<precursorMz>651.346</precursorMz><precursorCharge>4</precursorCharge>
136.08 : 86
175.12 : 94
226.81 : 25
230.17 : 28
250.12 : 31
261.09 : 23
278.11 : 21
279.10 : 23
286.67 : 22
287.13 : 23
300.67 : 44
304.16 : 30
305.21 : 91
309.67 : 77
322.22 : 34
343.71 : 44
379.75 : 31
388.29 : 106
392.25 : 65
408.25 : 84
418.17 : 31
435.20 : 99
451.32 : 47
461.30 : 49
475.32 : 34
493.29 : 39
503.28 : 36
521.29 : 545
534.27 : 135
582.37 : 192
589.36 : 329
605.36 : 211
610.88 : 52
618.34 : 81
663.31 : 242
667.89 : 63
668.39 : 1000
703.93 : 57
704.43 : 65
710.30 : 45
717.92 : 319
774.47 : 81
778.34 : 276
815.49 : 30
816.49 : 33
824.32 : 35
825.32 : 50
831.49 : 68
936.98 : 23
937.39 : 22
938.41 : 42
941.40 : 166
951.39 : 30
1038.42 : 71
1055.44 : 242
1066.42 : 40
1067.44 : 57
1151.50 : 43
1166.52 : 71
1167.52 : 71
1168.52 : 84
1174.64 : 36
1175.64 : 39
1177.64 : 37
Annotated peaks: y1 +R at 175.12; y2 +E at 304.16; y3 +M at 435.20; y4 +V at 534.27; y5 +E at 663.31; y6 +D at 778.34; y7 +Y at 941.40; y8 +N at 1055.44; y9 +L at 1168.52; b1 +(+304.21)-S at 392.25; b2 +E at 521.29; b3 +P at 618.34; b5²⁺ +IK(+304.21) at 582.37; b6²⁺ +G at 610.88; b7²⁺ +D at 668.39; b8²⁺ +V at 717.92; b9²⁺ +L at 774.47; b10²⁺ +N at 831.49; y2-NH3 at 287.13; y3-NH3 at 418.17; y8-NH3 at 1038.42; y9-NH3 at 1151.50; b2-H2O at 503.28; a2 at 493.29; NY-CO internal at 250.12; ME internal at 261.09; NY internal at 278.11; YD internal at 279.10; K(+304.21)GD internal at 605.36; K(+304.21)GDV internal at 704.43; PIK(+304.21)GD internal at 815.49; Y immonium at 136.08; tag ion at 305.21
Ranking:
- (+304.21)-SEPIK(+304.21)GDVLNYDEVMER	99%
Elemental formula: C101[13C]14H186N24[15N]4O37S
Intensity explained: 73%
Neutral mass: 2601.355 Da
Order taken from the database: I4-K5

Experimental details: For digestion, trypsin was used. Spectra from Orbitrap Fusion Lumos.